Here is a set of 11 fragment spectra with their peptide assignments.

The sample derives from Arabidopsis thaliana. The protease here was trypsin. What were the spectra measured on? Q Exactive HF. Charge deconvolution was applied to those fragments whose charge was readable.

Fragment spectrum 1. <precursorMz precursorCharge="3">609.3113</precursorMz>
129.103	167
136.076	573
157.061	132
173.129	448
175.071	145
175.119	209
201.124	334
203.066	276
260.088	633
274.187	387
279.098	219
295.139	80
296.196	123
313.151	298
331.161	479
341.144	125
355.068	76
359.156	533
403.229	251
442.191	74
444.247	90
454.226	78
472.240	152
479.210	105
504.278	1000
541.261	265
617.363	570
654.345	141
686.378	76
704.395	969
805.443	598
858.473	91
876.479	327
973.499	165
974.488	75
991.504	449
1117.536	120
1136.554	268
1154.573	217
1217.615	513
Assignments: immonium Y = 136.076 | int IS-CO = 173.129 | a2 = 175.071 | y1 = 175.119 | int IS = 201.124 | b2 = 203.066 | b3 = 260.088 | y2 = 274.187 | int YD = 279.098 | a4 = 331.161 | b4-H2O = 341.144 | b4 = 359.156 | y3 = 403.229 | a5 = 444.247 | b5-H2O = 454.226 | b5 = 472.240 | y4 = 504.278 | b6-H2O = 541.261 | y5 = 617.363 | b7-H2O = 654.345 | y6-H2O = 686.378 | y6 = 704.395 | y7 = 805.443 | y8-H2O = 858.473 | y8 = 876.479 | y9-H2O = 973.499 | y9-NH3 = 974.488 | y9 = 991.504 | y10-H2O = 1136.554 | y10 = 1154.573
Best match: SDGVISIYDATSLTEVR 99%
Molecular formula: C78H128N20O30

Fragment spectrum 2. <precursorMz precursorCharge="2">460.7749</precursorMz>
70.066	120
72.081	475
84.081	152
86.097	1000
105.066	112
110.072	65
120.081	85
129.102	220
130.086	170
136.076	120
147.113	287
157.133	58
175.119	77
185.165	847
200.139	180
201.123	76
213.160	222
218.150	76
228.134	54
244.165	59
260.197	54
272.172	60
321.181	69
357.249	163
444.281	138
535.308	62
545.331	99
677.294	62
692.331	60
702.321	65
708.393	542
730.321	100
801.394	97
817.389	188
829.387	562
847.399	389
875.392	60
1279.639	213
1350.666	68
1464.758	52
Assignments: immonium P = 70.066 | immonium V = 72.081 | immonium K-NH3 = 84.081 | immonium L/I = 86.097 | y1-H2O = 129.102 | y1-NH3 = 130.086 | immonium Y = 136.076 | y1 = 147.113 | a2 = 185.165 | b2 = 213.160 | y2 = 260.197 | y3 = 357.249 | y4 = 444.281 | y5 = 545.331 | y6 = 708.393
Best match: VIYTSPIK 98%
Molecular formula: C44H73N9O12

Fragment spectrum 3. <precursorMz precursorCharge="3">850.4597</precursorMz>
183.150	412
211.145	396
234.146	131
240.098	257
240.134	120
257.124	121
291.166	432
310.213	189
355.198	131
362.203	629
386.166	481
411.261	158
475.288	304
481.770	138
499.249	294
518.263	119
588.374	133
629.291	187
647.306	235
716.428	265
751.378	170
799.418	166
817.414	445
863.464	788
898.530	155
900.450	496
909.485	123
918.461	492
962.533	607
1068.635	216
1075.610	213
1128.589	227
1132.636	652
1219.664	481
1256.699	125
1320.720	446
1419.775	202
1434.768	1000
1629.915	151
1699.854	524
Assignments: y2 = 234.146 | b3-H2O = 240.134 | y3 = 291.166 | int PIV = 310.213 | y4 = 362.203 | int TPIV = 411.261 | y5 = 475.288 | y6 = 588.374 | b6-H2O = 629.291 | b6 = 647.306 | y7 = 716.428 | b8 = 817.414 | b9-H2O = 900.450 | b9 = 918.461 | b11 = 1128.589
Best match: GTVM(ox)ELGITPIVTSGMVMQLLAGSK 90%
Molecular formula: C110H193N27O35S3

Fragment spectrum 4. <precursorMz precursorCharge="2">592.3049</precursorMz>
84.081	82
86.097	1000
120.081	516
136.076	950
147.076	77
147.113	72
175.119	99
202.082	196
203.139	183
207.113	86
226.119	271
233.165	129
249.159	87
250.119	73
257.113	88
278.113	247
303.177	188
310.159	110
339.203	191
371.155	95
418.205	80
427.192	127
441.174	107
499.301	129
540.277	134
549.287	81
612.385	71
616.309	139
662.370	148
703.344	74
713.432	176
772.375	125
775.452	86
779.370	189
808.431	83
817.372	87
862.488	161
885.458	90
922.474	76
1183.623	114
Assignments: immonium K-NH3 = 84.081 | immonium L/I = 86.097 | immonium F = 120.081 | a2 = 147.076 | y1 = 147.113 | y5 = 549.287 | y6 = 662.370 | y7 = 775.452 | y8 = 862.488 | parent = 1183.623
Best match: SSFSLLSDLSK 90%
Molecular formula: C52H86N12O19

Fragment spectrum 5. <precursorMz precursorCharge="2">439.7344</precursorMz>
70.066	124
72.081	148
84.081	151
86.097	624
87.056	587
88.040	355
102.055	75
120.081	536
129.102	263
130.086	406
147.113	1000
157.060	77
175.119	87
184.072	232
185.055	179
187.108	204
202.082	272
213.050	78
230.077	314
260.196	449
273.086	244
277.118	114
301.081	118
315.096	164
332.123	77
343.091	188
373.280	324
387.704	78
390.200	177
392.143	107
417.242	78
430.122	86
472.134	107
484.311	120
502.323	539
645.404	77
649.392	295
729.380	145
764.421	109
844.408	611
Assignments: immonium K-NH3 = 84.081 | immonium L/I = 86.097 | a1 = 87.056 | immonium D = 88.040 | immonium E = 102.055 | immonium F = 120.081 | y1-H2O = 129.102 | y1-NH3 = 130.086 | y1 = 147.113 | a2 = 202.082 | b2-NH3 = 213.050 | b2 = 230.077 | y2 = 260.196 | int FE = 277.118 | y3 = 373.280 | int FEL = 390.200 | int DFE = 392.143 | y4-H2O = 484.311 | y4 = 502.323 | y5 = 649.392 | y6 = 764.421
Best match: NDFELIK 99%
Molecular formula: C40H63N9O13

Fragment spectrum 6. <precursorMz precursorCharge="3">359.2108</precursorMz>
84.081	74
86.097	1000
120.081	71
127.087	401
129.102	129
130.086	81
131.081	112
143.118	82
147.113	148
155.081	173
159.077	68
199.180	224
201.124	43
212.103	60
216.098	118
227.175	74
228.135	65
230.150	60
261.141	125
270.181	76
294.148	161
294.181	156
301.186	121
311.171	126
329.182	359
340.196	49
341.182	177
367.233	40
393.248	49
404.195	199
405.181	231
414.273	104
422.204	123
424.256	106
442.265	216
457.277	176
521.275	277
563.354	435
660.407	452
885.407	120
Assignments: immonium K-NH3 = 84.081 | immonium L/I = 86.097 | y1-H2O = 129.102 | y1-NH3 = 130.086 | int SA-CO = 131.081 | y1 = 147.113 | int SA = 159.077 | a2 = 199.180 | int IS = 201.124 | int SAG = 216.098 | b2 = 227.175 | int VQ = 228.135 | y2-CH4SO = 230.150 | y4^2 = 261.141 | int GIV = 270.181 | y2 = 294.148 | int ISAG = 329.182 | b4-H2O = 367.233 | y3-H2O = 404.195 | y3-NH3 = 405.181 | a5 = 414.273 | y3 = 422.204 | b5-H2O = 424.256 | b5 = 442.265 | y4-CH4SO = 457.277 | y4 = 521.275
Best match: LISAGIVQM(ox)K 99%
Molecular formula: C47H86N12O14S

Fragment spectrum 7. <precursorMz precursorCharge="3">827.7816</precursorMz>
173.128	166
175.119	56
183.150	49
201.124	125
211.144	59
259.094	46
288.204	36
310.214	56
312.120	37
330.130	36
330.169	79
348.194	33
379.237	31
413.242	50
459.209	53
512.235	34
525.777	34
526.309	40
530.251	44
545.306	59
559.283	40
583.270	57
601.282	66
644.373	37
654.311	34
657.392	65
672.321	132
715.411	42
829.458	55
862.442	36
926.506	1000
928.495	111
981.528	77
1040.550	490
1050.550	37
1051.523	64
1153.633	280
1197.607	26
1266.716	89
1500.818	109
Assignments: a2 = 173.128 | y1 = 175.119 | int PL-CO = 183.150 | b2 = 201.124 | int PL = 211.144 | int EE = 259.094 | y2 = 288.204 | int PLV = 310.214 | int EEA-H2O = 312.120 | int EEA = 330.130 | b3 = 330.169 | int SFL = 348.194 | b4 = 459.209 | b5-H2O = 512.235 | b5 = 530.251 | y4 = 545.306 | b6-H2O = 583.270 | b6 = 601.282 | y5 = 644.373 | b7-H2O = 654.311 | b7 = 672.321 | y6 = 715.411 | y7 = 829.458 | y8 = 926.506 | b10 = 981.528 | y9 = 1040.550 | b11-H2O = 1050.550 | y10 = 1153.633 | b12-H2O = 1197.607 | y11 = 1266.716 | y13 = 1500.818
Best match: SLEEAAAPLVSFLLNPNAVQELR 99%
Molecular formula: C111H181N29O35

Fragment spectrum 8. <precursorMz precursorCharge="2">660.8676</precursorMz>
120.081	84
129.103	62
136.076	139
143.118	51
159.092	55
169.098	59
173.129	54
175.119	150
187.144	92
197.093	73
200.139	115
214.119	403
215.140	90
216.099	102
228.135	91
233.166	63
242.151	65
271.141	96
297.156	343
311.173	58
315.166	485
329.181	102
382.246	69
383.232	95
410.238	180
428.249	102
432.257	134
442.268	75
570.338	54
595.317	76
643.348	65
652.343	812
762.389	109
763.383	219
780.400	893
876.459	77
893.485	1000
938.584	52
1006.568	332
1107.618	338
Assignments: immonium Y = 136.076 | y1 = 175.119 | int TL-CO = 187.144 | b2-NH3 = 197.093 | b2 = 214.119 | int TL = 215.140 | int NT = 216.099 | int LQ = 242.151 | b3-H2O = 297.156 | int NTL-H2O = 311.173 | b3 = 315.166 | int NTL = 329.181 | b4-H2O = 410.238 | b4 = 428.249 | y4 = 432.257 | int NTLL = 442.268 | y5 = 595.317 | y6 = 652.343 | y7-H2O = 762.389 | y7 = 780.400 | y8-NH3 = 876.459 | y8 = 893.485 | y9 = 1006.568 | y10 = 1107.618
Best match: VNTLLQGYSGIR 99%
Molecular formula: C58H97N17O18

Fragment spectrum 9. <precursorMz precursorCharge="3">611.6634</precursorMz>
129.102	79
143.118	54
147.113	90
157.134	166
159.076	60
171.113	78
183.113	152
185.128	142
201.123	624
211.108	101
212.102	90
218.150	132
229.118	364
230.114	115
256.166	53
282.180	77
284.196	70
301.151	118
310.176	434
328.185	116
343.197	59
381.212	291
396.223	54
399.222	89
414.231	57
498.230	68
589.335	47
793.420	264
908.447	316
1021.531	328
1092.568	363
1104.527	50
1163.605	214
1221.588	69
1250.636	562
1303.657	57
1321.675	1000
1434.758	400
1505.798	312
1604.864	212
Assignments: y1-H2O = 129.102 | int VA-CO = 143.118 | y1 = 147.113 | int AI-CO = 157.134 | int AS = 159.076 | int VA = 171.113 | int AI = 185.128 | a2 = 201.123 | b2-H2O = 211.108 | int ASA-H2O = 212.102 | y2 = 218.150 | b2 = 229.118 | int ASA = 230.114 | int AIA = 256.166 | int VAI = 284.196 | int ASAA = 301.151 | b3-H2O = 310.176 | b3 = 328.185 | int AIAS = 343.197 | b4-H2O = 381.212 | b4 = 399.222 | y5 = 589.335 | y7 = 793.420 | y8 = 908.447 | y9 = 1021.531 | y10 = 1092.568 | y11 = 1163.605 | y12 = 1250.636 | y13-H2O = 1303.657 | y13 = 1321.675 | y14 = 1434.758 | y15 = 1505.798 | y16 = 1604.864
Best match: EVVAIASAALDGFKNEAK 99%
Molecular formula: C81H133N21O27

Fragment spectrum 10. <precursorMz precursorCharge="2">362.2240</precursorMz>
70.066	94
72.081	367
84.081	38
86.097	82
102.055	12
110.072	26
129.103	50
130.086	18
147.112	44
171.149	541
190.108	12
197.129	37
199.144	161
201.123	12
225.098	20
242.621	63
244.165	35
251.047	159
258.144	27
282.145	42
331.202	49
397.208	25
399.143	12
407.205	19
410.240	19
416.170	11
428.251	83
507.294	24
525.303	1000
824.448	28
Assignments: immonium P = 70.066 | immonium V = 72.081 | immonium K-NH3 = 84.081 | y1-H2O = 129.103 | y1-NH3 = 130.086 | y1 = 147.112 | a2 = 171.149 | int VP = 197.129 | b2 = 199.144 | y2 = 244.165 | int PPS = 282.145 | y3 = 331.202 | y4-H2O = 410.240 | y4 = 428.251 | y5-H2O = 507.294 | y5 = 525.303
Best match: VVPPSPK 99%
Molecular formula: C34H58N8O9

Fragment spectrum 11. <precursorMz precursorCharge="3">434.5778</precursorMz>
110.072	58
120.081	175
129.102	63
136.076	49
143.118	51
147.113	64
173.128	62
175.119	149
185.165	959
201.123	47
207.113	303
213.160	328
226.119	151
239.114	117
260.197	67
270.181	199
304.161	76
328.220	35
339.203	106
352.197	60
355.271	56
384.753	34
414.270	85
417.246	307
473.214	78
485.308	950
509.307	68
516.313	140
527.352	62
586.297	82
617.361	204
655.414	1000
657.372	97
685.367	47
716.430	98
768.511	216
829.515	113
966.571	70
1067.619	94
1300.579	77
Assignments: immonium H = 110.072 | immonium F = 120.081 | y1 = 175.119 | a2 = 207.113 | y2 = 304.161 | int THL = 352.197 | y3 = 417.246 | b4 = 473.214 | y4 = 516.313 | b5 = 586.297 | y5 = 617.361 | a6 = 657.372 | b6 = 685.367 | y6 = 716.430 | y7 = 829.515 | y8 = 966.571 | y9 = 1067.619
Best match: SFTHLVTVLER 99%
Molecular formula: C59H96N16O17